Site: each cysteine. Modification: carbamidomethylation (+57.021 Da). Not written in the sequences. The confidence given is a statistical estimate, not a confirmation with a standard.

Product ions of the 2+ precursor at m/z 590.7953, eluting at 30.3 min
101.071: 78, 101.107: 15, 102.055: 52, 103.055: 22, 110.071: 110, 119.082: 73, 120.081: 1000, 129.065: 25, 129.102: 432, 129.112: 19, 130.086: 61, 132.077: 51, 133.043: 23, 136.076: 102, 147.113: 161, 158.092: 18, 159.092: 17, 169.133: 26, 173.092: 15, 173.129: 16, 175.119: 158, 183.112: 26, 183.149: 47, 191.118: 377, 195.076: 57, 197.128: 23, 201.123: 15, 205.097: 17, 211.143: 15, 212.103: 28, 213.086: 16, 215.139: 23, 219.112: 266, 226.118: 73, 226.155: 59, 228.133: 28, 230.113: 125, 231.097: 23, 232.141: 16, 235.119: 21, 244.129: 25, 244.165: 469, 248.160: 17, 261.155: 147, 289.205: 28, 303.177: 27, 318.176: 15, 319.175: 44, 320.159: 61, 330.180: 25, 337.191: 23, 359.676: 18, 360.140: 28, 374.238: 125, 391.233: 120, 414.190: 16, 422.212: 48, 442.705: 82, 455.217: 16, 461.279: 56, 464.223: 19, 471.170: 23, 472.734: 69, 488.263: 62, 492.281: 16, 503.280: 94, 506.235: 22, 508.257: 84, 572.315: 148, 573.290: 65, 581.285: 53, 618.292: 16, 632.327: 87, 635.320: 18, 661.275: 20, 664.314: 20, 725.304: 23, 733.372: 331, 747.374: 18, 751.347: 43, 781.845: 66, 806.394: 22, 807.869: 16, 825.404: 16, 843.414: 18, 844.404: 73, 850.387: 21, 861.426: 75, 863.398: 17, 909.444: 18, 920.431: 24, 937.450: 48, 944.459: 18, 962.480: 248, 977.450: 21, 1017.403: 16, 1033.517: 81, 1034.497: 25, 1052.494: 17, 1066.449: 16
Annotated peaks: y1 at 147.11 | y2 at 261.16 | y3 at 374.24 | y4 at 503.28 | y5 at 632.33 | y6 at 733.37 | y7 at 861.43 | y8 at 962.48 | y9 at 1033.52 | b2 at 219.11 | b3 at 320.16 | b8 at 920.43 | y1-H2O at 129.10 | y1-NH3 at 130.09 | y2-NH3 at 244.13 | y7-H2O at 843.41 | y7-NH3 at 844.40 | y7-H2O^2 at 422.21 | y8-H2O at 944.46 | y8-H2O^2 at 472.73 | y9-H2O^2 at 508.26 | b6-NH3 at 661.28 | a2 at 191.12 | int AT at 173.09 | int TQ-H2O at 212.10 | int TE-H2O at 213.09 | int LN at 228.13 | int TQ at 230.11 | int TE at 231.10 | int TEE at 360.14 | Q immonium at 101.07 | K immonium at 101.11 | E immonium at 102.06 | F immonium at 120.08
ID: FATQTEELNK
Confidence: firm
Modified residues: none
Molecular formula: C51H81N13O19
Precursor error: -0.9 ppm
Share of listed intensity explained: 60%
Backbone bonds with an ion: 9 of 9
Neutral mass: 1179.576 Da

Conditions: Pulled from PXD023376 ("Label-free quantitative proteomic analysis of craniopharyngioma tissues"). The sample material stems from Homo sapiens. Digestion protease: trypsin. Instrument = Q Exactive Plus; fragmentation = HCD.